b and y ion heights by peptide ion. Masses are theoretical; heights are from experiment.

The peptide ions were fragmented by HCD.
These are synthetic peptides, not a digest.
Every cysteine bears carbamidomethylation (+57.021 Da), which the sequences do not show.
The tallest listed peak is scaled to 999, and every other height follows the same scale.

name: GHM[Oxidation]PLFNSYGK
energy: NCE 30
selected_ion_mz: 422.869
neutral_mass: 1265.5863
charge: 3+
mz: [147.113, 171.565, 195.088, 204.134, 227.618, 276.634, 342.123, 367.198, 439.176, 454.230, 552.260, 568.273, 699.328, 715.341]
intensity: [236, 47, 287, 499, 8, 21, 999, 344, 408, 425, 411, 548, 96, 507]
assignment: ["y1", "b3(2+)", "b2", "y2", "y4(2+)", "b5(2+)", "b3", "y3", "b4", "y4", "b5", "y5", "b6", "y6"]

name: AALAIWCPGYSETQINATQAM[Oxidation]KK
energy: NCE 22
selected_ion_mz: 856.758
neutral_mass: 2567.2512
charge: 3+
mz: [143.081, 256.166, 327.203, 440.287, 626.366, 733.369, 786.397, 843.412, 891.938, 907.467, 971.953, 1064.993, 1121.535, 1157.054, 1213.596]
intensity: [4, 113, 323, 247, 116, 14, 87, 21, 479, 12, 461, 999, 277, 139, 18]
assignment: ["b2", "b3", "b4", "b5", "b6", "y13(2+)", "b7", "y15(2+)", "y16(2+)", "y8", "y17(2+)", "y18(2+)", "y19(2+)", "y20(2+)", "y21(2+)"]

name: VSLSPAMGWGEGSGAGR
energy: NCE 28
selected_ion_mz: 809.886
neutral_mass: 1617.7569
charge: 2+
mz: [175.119, 187.108, 232.140, 300.192, 303.178, 360.199, 387.224, 438.702, 447.231, 484.277, 504.252, 532.733, 555.314, 616.777, 633.295, 660.294, 686.354, 690.317, 716.836, 743.376, 760.352, 876.396, 929.455, 933.417, 1064.458, 1115.519, 1135.495, 1232.548, 1319.580, 1432.664, 1519.696]
intensity: [18, 101, 33, 51, 12, 43, 217, 4, 21, 13, 131, 21, 26, 999, 55, 273, 43, 330, 32, 29, 17, 178, 28, 554, 225, 6, 113, 868, 190, 24, 6]
assignment: ["y1", "b2", "y2", "b3", "y3", "y4", "b4", "y9(2+)", "y5", "b5", "y6", "y11(2+)", "b6", "y13(2+)", "y7", "y14(2+)", "b7", "y8", "y15(2+)", "b8", "y16(2+)", "y9", "b9", "y10", "y11", "b11", "y12", "y13", "y14", "y15", "y16"]